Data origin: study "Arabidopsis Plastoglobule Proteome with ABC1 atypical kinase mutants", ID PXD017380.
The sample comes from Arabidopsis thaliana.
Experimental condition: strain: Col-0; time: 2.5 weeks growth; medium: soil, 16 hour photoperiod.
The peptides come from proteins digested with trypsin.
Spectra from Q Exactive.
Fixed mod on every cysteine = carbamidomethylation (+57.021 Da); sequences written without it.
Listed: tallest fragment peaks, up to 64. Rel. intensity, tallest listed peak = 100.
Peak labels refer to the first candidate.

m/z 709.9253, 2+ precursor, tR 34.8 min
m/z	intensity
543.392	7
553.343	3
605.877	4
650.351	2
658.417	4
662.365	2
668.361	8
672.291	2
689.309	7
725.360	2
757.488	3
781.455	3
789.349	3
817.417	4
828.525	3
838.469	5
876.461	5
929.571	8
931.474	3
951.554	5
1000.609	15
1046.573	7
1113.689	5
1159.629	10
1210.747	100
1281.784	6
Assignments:
543.392  y5
658.417  y6
757.488  y7
828.525  y8
929.571  y9
1000.609  y10
1113.689  y11
1210.747  y12
605.877  y12^2
1281.784  y13
662.365  b7
876.461  b9
1046.573  b11
First choice: HAPIATAVDIGILK (very high)
Modified residues: none | Molecular formula: C65H111N17O18 | Precursor mass error: +4.8 ppm | Intensity explained: 76% | Bond coverage: 10 of 13 | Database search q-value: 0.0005 | Protein match: ATP synthase epsilon chain, chloroplastic (atpE, P09468) | Organism: Arabidopsis thaliana | Neutral mass: 1417.836 Da | Specificity: one end was not made by the enzyme | Stretches of unproven order: I10-G11, I12-K14